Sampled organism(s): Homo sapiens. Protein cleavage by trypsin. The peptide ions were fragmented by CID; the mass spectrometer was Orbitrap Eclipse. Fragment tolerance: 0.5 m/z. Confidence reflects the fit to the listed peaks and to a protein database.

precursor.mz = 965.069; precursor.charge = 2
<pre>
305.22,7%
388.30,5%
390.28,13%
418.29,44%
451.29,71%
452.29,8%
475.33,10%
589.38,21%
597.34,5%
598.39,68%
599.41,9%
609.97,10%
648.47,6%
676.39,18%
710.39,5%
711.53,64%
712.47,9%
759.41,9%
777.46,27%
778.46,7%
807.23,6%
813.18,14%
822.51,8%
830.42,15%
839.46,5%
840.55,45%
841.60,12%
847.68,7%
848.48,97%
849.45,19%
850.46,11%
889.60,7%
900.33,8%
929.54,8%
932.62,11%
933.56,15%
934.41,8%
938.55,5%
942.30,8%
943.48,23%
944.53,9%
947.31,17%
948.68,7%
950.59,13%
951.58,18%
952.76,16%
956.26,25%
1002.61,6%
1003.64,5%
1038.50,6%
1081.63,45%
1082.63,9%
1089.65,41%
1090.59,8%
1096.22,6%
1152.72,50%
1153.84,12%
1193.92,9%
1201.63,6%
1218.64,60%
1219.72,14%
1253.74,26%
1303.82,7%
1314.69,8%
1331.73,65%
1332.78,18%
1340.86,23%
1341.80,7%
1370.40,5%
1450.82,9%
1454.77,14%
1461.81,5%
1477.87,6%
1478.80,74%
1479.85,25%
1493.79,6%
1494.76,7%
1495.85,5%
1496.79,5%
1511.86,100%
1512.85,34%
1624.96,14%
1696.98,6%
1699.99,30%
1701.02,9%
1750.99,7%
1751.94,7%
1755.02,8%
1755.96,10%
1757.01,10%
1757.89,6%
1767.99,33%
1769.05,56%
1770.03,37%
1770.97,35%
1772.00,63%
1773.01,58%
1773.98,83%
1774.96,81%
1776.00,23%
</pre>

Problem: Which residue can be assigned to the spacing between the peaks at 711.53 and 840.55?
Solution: The match is glutamate (E): gap 129.02, residue mass 129.04.

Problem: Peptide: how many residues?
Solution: 11 amino acid residues.

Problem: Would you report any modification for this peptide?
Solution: Yep: a TMTpro tag on the N-terminus and a TMTpro tag on K11.

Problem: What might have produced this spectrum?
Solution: (tmtpro)-GLELERSELFK(tmtpro), 95%

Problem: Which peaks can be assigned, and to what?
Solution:
- 451.29: y1
- 598.39: y2
- 711.53: y3
- 840.55: y4
- 1454.77: y9
- 475.33: b2
- 1002.61: b6
- 1089.65: b7
- 1218.64: b8
- 609.97: b8^2
- 1331.73: b9
- 1478.80: b10
- 822.51: y4-H2O
- 1201.63: b8-NH3
- 1314.69: b9-NH3
- 1461.81: b10-NH3
- 1303.82: a9
- 1450.82: a10
- 956.26: parent-H2O^2
- 452.29: y1+i
- 599.41: y2+i
- 712.47: y3+i
- 841.60: y4+i
- 1090.59: b7+i
- 1219.72: b8+i
- 1332.78: b9+i
- 1479.85: b10+i

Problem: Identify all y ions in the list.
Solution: y1, y2, y3, y4 and y9.

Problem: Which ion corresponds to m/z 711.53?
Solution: Ion y3 is the peak at m/z 711.53: the last 3 residues (LFK), charge 1+.

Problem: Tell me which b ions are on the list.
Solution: b2, b6, b7, b8, b9 and b10.

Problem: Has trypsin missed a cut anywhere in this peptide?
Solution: Missed cleavage count: 1; located after R6.